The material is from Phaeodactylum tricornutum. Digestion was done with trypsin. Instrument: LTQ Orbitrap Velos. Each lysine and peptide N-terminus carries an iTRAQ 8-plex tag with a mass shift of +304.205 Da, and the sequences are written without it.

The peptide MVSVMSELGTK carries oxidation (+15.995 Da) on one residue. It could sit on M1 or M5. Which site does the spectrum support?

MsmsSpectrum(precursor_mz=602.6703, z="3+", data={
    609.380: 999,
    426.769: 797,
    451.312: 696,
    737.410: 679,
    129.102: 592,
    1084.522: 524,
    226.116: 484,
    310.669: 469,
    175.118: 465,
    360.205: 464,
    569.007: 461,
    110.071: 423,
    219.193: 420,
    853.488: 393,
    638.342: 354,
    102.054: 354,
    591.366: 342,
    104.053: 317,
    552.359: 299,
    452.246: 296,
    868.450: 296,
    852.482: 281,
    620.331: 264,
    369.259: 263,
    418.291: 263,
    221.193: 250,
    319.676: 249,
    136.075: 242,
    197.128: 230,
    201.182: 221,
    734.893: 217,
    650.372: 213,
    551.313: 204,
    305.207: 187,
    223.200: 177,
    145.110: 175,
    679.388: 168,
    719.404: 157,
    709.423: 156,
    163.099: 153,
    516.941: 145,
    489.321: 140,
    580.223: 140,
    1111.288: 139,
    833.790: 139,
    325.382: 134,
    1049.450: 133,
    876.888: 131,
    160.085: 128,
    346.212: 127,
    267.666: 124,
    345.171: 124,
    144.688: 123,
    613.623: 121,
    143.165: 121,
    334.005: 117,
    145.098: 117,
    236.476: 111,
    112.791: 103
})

Fits M1, not M5: b1 at 452.246, b3 at 638.342 and b4 at 737.410. The modification is located at M1, i.e. M(+15.99)VSVMSELGTK.

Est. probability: 0.99
Explained peaks: 451.31 = y1, 552.36 = y2, 609.38 = y3, 452.25 = b1, 551.31 = b2, 638.34 = b3, 737.41 = b4, 868.45 = b5, 1084.52 = b7, 591.37 = y3-H2O, 620.33 = b3-H2O, 719.40 = b4-H2O, 102.05 = E immonium, 104.05 = M immonium, 305.21 = tag ion